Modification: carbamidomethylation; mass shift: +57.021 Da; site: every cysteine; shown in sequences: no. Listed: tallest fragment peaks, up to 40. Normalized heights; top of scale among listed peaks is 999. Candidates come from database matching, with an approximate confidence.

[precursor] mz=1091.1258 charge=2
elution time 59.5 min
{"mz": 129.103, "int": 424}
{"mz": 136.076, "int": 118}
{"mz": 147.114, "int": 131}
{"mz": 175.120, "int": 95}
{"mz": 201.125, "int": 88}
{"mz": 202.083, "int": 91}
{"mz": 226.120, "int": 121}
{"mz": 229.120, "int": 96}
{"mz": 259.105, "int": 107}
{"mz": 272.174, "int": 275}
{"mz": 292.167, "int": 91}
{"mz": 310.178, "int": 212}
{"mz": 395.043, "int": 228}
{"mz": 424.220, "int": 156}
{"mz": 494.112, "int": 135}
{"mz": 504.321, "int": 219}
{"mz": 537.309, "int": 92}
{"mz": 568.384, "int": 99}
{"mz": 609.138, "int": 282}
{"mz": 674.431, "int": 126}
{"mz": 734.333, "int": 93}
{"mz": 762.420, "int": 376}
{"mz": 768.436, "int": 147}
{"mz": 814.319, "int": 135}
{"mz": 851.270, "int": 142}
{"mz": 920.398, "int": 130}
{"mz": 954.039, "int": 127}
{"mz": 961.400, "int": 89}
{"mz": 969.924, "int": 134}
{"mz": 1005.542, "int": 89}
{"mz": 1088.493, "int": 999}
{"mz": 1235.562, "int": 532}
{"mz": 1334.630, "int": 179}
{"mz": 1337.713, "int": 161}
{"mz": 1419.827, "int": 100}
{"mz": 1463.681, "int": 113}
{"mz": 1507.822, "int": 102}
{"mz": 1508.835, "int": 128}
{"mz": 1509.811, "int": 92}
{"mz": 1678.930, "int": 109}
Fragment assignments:
129.103 y1-H2O
136.076 imm Y
147.114 y1
292.167 y2-H2O
310.178 y2
424.220 y3
504.321 b4
537.309 y4
674.431 b6
762.420 y6
1337.713 y11
1419.827 b13
1507.822 y13
1508.835 y13 isotope
Possible peptides:
1. LYKVGLGLGYLELPQINYK 0.90
Mods: none; Chemical formula: C105H165N23O27; Mass error: +5.7 ppm; Matched intensity: 34%; Cleavages seen: 8 of 18; Observed mass: 2180.237 Da; Order not shown by the fragments: L1-V4, G5-L6, G7-L8, G9-L13, P14-Q15

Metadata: This one is from Homo sapiens. The digesting enzyme was trypsin. The fragmentation method was HCD.